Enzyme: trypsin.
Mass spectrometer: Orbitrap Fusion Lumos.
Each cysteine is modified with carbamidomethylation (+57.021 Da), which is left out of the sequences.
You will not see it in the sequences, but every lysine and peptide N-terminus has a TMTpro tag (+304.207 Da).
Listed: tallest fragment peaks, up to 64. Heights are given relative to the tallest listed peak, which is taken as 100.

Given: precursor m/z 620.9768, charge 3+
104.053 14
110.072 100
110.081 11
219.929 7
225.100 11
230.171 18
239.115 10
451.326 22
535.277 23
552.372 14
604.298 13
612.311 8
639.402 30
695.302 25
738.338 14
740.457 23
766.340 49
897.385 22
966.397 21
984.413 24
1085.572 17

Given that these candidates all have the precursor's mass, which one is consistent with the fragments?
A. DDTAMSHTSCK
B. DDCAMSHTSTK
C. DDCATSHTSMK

DDCAMSHTSTK, listed as B. Matched b and y ion counts: 2 for A, 9 for B and 4 for C.

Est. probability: 99%
Peak identities: immonium M = 104.05; immonium H = 110.07; int SH = 225.10; int HT = 239.12; y1+ = 451.33; b2+ = 535.28; y2+ = 552.37; y3+ = 639.40; b3+ = 695.30; y4+ = 740.46; b4+ = 766.34; b5+ = 897.39; b6-H2O+ = 966.40; b6+ = 984.41